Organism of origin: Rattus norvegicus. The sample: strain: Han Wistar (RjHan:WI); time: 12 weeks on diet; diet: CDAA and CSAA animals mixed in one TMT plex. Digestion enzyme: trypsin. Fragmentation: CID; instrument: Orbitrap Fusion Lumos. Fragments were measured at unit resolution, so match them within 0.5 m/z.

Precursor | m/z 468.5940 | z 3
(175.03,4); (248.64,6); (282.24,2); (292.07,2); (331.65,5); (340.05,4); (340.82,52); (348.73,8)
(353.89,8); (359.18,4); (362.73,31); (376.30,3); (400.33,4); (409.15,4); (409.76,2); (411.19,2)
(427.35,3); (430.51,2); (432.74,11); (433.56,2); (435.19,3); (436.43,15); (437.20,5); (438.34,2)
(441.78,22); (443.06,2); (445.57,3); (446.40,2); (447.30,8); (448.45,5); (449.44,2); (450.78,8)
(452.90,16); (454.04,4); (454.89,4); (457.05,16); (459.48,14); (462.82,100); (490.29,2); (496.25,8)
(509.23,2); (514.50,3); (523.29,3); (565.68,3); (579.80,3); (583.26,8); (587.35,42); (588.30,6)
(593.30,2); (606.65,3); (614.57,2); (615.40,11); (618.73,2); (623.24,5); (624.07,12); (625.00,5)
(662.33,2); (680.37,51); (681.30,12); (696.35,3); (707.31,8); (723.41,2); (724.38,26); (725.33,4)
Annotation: precursor-H2O 3+ 462.82 | y6 2+ 340.82 | y6 680.37 | b4 587.35 | b5 2+ 362.73 | b5 724.38 | y6 iso1 681.30 | b10 2+ 615.40 | y5 583.26 | y4 496.25 | b4 iso1 588.30 | b5 iso1 725.33 | y1 175.03 | y3 359.18 | b9 2+ 579.80 | b8 2+ 523.29
Suggested sequence: [+229.1629]-GSVNHPSHLAR
Reliability: very high, 99%
PTMs: a TMT 6/10/11-plex tag on the N-terminus | Chemical formula: C57[13C]4H99N20[15N]O17 | Precursor error: -2.2 ppm | Bonds covered: 7 of 10 | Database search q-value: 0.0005 | Species: Rattus norvegicus | Specificity: one end was not made by the enzyme